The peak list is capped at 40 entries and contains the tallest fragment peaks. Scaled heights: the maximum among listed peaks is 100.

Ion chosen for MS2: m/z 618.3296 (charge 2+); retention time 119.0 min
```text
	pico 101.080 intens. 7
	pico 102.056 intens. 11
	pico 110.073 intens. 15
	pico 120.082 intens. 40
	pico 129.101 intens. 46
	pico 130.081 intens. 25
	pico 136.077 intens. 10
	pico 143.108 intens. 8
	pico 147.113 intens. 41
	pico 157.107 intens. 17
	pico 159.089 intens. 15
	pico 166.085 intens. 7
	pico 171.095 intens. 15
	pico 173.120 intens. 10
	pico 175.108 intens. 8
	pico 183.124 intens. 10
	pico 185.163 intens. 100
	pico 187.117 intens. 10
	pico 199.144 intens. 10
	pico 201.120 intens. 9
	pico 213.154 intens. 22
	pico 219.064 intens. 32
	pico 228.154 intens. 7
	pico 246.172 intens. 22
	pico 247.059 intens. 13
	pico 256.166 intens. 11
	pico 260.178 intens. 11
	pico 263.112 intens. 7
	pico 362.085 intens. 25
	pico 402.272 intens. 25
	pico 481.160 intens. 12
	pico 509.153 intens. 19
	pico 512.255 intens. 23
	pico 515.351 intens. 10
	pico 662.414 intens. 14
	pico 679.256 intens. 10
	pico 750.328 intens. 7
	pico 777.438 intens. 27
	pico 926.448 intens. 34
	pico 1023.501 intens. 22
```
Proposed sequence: VIPC[Methylthio]DFIGVVK (99%)
Modified residues: methylthio (MMTS) blocking on C4 | Molecular formula: C57H94N12O14S2 | Theoretical neutral mass: 1234.6454 Da | Bonds covered: 5 of 10 | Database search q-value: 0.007 | Precursor neutral mass: 1234.645 Da
Ion assignments: 185.16 -> a2 | 129.10 -> y1-H2O | 147.11 -> y1 | 120.08 -> imm F | 926.45 -> y8 | 219.06 -> internal-PC[Methylthio]-CO | 402.27 -> y4 | 362.09 -> internal-PC[Methylthio]D | 512.26 -> y9^2 | 1023.50 -> y9 | 509.15 -> internal-PC[Methylthio]DF | 247.06 -> internal-PC[Methylthio] | 256.17 -> internal-GVV | 199.14 -> internal-VV | 679.26 -> internal-PC[Methylthio]DFIG | 515.35 -> y5

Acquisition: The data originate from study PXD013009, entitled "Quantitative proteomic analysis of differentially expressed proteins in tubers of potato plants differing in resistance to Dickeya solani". The material is from Solanum tuberosum. Sample conditions: material: tuber tissue. Digestion was done with trypsin. Spectra from Q Exactive.